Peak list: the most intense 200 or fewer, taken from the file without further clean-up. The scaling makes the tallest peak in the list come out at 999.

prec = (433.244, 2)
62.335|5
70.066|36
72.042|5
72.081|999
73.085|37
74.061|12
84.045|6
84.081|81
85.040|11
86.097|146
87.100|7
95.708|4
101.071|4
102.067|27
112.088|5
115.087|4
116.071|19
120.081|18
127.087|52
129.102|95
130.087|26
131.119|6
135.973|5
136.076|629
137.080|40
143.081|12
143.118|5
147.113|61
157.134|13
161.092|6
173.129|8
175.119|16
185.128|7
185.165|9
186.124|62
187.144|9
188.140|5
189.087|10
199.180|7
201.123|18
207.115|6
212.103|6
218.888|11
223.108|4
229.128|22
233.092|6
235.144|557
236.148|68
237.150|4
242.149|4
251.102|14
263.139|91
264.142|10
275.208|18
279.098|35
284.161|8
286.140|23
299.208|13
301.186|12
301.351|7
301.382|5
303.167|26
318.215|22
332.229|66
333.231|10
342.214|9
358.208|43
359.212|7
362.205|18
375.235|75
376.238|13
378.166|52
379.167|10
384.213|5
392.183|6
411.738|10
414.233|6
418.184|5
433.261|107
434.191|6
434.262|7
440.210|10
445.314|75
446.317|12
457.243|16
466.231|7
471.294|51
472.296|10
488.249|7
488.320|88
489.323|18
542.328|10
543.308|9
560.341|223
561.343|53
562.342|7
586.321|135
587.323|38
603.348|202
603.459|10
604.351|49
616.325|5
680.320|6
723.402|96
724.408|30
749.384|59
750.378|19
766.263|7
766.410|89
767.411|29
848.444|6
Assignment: VYDLGK[Carbamyl]K, 0.90
Modified residues: carbamylation on K6
Theoretical neutral mass: 864.4705 Da
Intensity explained: 75%
Backbone bonds with an ion: 6 of 6
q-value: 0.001
Interpreted peaks: 72.081 V immonium, 136.076 Y immonium, 235.144 a2, 603.348 y5, 86.097 L/I immonium, 586.321 y5-NH3, 129.102 y1-H2O, 263.139 b2, 766.410 y6, 488.320 y4, 84.081 K-NH3 immonium, 375.235 y3, 236.148 a2 isotope, 147.113 y1, 749.384 y6-NH3, 378.166 b3, 471.294 y4-NH3, 604.351 y5 isotope, 358.208 y3-NH3, 137.080 Y immonium isotope, 587.323 y5-NH3 isotope, 73.085 V immonium isotope, 279.098 int. YD, 767.411 y6 isotope, 130.087 y1-NH3, 286.140 int. DLG, 318.215 y2, 229.128 int. GK[Carbamyl], 489.323 y4 isotope, 457.243 int. DLGK[Carbamyl], 251.102 int. YD-CO, 376.238 y3 isotope, 301.186 y2-NH3, 379.167 b3 isotope, 472.296 y4-NH3 isotope, 264.142 b2 isotope, 342.214 int. LGK[Carbamyl], 359.212 y3-NH3 isotope, 87.100 L/I immonium isotope, 392.183 int. YDL, 237.150 a2 2nd isotope

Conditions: Source species: Homo sapiens. The study asks how the long non-coding RNA LINC00955 suppresses colorectal cancer growth. Biotinylated LINC00955 RNA was used as a bait in an RNA pull-down from colorectal cancer cell lysate, and the bound proteins were identified by mass spectrometry. A negative control probe (antisense LINC00955) was run alongside. RNA pull-down with streptavidin magnetic beads; eluted proteins were run on SDS-PAGE and Coomassie stained, then in-gel digested with trypsin and desalted on C18; analysed by nanoLC-MS/MS (60 min gradient, C18) on a Q Exactive HF-X with DDA in positive mode. The sample: treatment: bait: biotinylated LINC00955 RNA probe. Proteolysis was carried out with trypsin. Fragmentation used: HCD.